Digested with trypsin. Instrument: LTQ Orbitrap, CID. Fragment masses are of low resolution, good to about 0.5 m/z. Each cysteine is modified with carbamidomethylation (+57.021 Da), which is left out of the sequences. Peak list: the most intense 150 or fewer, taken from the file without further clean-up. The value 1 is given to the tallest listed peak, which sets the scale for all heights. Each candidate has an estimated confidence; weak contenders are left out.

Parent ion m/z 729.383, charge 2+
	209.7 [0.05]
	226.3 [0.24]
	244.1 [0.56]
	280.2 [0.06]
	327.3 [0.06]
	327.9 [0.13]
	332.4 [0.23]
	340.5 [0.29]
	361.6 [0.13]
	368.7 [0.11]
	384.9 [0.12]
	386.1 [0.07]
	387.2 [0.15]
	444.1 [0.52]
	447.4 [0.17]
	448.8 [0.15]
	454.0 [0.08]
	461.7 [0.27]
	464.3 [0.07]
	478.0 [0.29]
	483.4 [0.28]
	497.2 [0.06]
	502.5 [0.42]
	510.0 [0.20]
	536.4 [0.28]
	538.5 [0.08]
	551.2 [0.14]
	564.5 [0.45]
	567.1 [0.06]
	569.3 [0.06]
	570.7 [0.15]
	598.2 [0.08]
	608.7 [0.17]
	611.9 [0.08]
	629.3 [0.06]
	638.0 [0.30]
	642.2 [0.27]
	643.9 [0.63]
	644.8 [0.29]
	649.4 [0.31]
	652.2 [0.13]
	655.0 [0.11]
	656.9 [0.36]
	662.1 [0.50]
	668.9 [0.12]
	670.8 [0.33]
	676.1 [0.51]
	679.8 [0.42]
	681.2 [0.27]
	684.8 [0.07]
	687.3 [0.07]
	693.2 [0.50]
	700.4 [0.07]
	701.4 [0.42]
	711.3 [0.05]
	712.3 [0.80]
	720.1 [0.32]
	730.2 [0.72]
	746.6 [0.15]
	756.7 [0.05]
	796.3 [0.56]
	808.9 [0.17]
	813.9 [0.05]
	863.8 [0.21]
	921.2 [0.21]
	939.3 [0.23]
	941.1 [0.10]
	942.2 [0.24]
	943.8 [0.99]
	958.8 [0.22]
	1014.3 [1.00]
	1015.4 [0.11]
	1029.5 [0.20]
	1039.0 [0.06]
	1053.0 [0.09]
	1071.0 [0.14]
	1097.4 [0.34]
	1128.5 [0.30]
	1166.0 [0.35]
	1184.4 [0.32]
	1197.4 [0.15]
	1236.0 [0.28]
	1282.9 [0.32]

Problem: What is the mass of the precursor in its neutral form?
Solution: It is 1456.751 Da, since (m/z − 1.00728) × 2 gives that value.

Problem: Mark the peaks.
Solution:
y3 387.2
b4 444.1
b5-H2O 497.2
y10++ 629.3
y5 649.4
b6 662.1
y11++ 679.8
precursor-H2O++ 720.1
y6 796.3
b8-NH3 939.3
y8 1014.3
y8 13C 1015.4
b10 1184.4

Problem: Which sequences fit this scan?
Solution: VTNEAFFFDLVR
Reliability: very strong, 99%